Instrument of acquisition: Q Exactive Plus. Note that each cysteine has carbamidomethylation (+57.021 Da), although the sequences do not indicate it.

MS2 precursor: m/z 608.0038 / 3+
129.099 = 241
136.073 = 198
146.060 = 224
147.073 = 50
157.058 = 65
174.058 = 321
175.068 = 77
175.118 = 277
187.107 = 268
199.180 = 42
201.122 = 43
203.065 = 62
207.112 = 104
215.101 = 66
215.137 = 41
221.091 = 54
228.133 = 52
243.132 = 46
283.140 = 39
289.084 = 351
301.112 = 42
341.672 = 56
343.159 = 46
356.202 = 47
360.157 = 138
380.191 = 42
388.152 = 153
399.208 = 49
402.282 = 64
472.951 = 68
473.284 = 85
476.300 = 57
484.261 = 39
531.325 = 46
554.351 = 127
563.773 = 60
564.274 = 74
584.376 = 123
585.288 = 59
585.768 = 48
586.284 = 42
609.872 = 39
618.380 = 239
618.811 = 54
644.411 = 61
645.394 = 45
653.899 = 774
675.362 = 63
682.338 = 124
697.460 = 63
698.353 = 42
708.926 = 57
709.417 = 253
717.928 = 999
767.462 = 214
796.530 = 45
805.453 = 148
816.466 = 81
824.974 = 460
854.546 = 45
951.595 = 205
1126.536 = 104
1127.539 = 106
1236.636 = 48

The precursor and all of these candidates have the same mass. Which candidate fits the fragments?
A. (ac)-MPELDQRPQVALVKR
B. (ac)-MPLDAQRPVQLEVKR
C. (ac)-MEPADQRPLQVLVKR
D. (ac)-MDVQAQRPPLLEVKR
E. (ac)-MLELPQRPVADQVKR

D, sequence (ac)-MDVQAQRPPLLEVKR.

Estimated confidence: high
Identified fragments:
ion	m/z
a1	146.060
b1	174.058
y1	175.118
internal-DV-CO	187.107
internal-DV	215.101
internal-LE-CO	215.137
internal-VQ	228.133
internal-LE	243.132
b2	289.084
internal-DVQ	343.159
internal-AQR	356.202
a3	360.157
b3	388.152
y3	402.282
y8^2+	476.300
internal-QAQR	484.261
y4	531.325
y9^2+	554.351
y10-NH3^2+	609.872
y10^2+	618.380
y5	644.411
y11^2+	653.899
y12-H2O^2+	708.926
y12-NH3^2+	709.417
y12^2+	717.928
y13^2+	767.462
y14-NH3^2+	816.466
y14^2+	824.974
y7	854.546
y8	951.595